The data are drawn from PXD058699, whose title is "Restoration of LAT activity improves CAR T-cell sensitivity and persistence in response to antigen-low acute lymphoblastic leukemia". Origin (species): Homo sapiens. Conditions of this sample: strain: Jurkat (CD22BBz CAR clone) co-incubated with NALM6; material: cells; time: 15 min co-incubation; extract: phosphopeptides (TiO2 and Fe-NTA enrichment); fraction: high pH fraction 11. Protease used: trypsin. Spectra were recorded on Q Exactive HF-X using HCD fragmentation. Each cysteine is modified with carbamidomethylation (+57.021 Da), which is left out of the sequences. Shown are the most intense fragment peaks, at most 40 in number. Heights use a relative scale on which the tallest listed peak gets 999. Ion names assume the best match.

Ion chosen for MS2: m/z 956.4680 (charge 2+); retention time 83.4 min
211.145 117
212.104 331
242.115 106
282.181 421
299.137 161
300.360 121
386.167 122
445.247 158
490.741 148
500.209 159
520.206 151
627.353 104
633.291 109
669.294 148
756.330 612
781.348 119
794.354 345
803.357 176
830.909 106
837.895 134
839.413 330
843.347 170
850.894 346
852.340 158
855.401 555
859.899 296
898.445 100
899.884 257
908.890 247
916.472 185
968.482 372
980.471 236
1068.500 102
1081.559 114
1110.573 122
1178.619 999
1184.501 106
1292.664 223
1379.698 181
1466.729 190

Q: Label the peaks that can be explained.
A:
669.294,y5
756.330,y6 +S
855.401,y7 +V
968.482,y8 +I
1081.559,y9 +I
1178.619,y10 +P
1292.664,y11 +N
1379.698,y12 +S
1466.729,y13 +S
839.413,y15 2+ +PN
830.909,y15-NH3 2+
211.145,internal PI
212.104,internal PN
299.137,internal SPN
386.167,internal SPNS
500.209,internal PNSSN

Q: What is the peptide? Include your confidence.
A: FSPNSSNPIIVSCGWDK(+4.03)
Posterior probability: 99%
Could also be: none in contention

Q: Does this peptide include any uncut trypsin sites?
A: No missed cleavages.

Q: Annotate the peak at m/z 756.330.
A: Peak m/z 756.330 -> y6: the last 6 residues (SCGWDK), charge 1+.

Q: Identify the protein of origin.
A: Small ribosomal subunit protein RACK1 (RACK1, P63244), residues 156 to 172.

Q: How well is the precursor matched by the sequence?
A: The theoretical m/z is 956.4640, which gives an error of +4.2 ppm.